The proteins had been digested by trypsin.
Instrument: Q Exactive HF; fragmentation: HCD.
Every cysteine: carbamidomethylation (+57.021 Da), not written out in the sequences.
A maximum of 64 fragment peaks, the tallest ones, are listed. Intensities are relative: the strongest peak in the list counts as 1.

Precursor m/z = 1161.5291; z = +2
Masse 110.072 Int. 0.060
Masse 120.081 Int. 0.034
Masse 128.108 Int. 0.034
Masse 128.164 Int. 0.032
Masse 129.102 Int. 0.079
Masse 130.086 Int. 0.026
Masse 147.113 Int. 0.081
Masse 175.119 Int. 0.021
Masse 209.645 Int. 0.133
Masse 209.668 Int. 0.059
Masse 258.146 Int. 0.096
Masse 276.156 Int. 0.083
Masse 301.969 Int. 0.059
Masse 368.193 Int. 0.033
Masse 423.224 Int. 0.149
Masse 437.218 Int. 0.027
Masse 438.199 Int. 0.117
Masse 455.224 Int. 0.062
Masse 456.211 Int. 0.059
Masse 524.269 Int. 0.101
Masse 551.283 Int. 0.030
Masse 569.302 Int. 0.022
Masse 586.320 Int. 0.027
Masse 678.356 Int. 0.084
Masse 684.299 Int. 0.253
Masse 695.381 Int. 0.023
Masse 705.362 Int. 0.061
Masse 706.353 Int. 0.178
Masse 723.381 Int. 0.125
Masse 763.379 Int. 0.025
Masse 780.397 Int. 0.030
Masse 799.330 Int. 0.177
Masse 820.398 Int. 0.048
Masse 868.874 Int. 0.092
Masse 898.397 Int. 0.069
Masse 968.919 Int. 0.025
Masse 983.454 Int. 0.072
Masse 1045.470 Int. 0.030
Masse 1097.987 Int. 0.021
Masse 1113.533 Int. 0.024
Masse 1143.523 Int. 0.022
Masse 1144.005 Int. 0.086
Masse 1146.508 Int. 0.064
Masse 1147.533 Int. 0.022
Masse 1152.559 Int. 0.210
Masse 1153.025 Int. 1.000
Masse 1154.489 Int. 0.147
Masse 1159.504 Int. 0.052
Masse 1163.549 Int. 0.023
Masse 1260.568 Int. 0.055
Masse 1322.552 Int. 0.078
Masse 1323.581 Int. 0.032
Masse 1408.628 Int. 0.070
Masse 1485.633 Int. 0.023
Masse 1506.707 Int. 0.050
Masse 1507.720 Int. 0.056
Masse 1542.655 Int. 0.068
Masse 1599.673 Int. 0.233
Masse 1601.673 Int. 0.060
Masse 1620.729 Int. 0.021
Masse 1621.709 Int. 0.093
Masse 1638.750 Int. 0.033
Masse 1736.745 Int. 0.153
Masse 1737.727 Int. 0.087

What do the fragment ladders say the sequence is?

From precursor m/z 1161.5291 and charge 2+, the neutral mass comes to 2321.044 Da.

The y ladder begins at 19.018 (water plus a proton) and is read from the C-terminus:
y1 147.113: +128.095 = K
y2 276.156: +129.043 = E
y3 423.224: +147.068 = F
y4 524.269: +101.045 = T
y5 684.299: +160.030 = C(+57.02)
y6 799.330: +115.031 = D
y7 898.397: +99.067 = V
y8 1045.470: +147.073 = F
y9 1159.504: +114.034 = N
y10 1322.552: +163.048 = Y
y11 1485.633: +163.081 = Y
y12 1542.655: +57.022 = G
y13 1599.673: +57.018 = G
y14 1736.745: +137.072 = H
Taking the last y ion from MH+ leaves 585.31 = a gap that this step does not resolve

b ladder as read from the N-terminus, with a proton (1.007) as the base:
b ion 586.320: +585.313 = a gap that this step does not resolve
b ion 723.381: +137.061 = H
b ion 780.397: +57.016 = G
b ion 1163.549: +383.152 = a gap that this step does not resolve
b ion 1638.750: +475.201 = a gap that this step does not resolve

Partial sequence: <585.313>HGGYYNFVDCTFEK.

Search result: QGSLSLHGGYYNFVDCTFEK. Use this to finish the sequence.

585.313 Da is QGSLSL, whose residues add up to 585.312.
Peptide mass: 2321.042 Da (calculated).

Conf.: very high
Peak annotations:
imm H 110.072
imm F 120.081
y1-H2O 129.102
y1-NH3 130.086
y1 147.113
y2-H2O 258.146
y2 276.156
b4-H2O 368.193
y3 423.224
b5-H2O 455.224
b5-NH3 456.211
y4 524.269
b6-NH3 569.302
b6 586.320
y5 684.299
a7 695.381
b7-H2O 705.362
b7-NH3 706.353
b7 723.381
b8-NH3 763.379
b8 780.397
y6 799.330
b9-NH3 820.398
y14 2+ 868.874
y7 898.397
y16 2+ 968.919
b10-NH3 983.454
y8 1045.470
b11-NH3 1146.508
precursor-NH3 2+ 1153.025
y9 1159.504
b11 1163.549
b12-NH3 1260.568
y10 1322.552
y11 1485.633
b14-NH3 1506.707
b14-NH3 isotope 1507.720
y12 1542.655
y13 1599.673
b15-H2O 1620.729
b15-NH3 1621.709
b15 1638.750
y14 1736.745